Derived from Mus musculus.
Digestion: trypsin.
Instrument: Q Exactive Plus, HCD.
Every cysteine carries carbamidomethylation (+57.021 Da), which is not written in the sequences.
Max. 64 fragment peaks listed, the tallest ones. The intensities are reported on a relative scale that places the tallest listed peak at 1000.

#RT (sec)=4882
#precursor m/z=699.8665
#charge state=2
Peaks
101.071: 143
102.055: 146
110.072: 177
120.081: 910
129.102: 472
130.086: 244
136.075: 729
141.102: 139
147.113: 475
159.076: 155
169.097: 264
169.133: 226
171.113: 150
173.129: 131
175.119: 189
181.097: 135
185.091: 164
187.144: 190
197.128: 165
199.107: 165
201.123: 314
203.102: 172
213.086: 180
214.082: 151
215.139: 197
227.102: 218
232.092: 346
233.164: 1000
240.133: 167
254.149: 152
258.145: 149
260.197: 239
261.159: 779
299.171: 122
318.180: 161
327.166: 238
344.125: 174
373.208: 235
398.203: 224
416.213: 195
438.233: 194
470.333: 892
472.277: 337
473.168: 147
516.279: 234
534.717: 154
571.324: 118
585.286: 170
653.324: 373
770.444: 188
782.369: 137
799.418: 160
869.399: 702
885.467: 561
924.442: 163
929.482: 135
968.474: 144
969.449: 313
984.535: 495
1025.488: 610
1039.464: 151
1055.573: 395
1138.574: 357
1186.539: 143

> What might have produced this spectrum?
IFLGVSEGSAQYK
ID confidence: firm, 99%

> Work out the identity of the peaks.
101.071 → Imm-Q
102.055 → Imm-E
120.081 → Imm-F
129.102 → y1-H2O
130.086 → y1-NH3
136.075 → Imm-Y
147.113 → y1
233.164 → a2
261.159 → b2
318.180 → int FLG
327.166 → y6++
438.233 → y3
653.324 → y6
782.369 → y7
869.399 → y8
968.474 → y9
1025.488 → y10
1138.574 → y11

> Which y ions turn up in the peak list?
y1, y3, y6, y7, y8, y9, y10 and y11.

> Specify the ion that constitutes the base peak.
The ion a2 accounts for m/z 233.164: the first 2 residues (IF), charge 1+, minus CO.

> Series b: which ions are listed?
b2.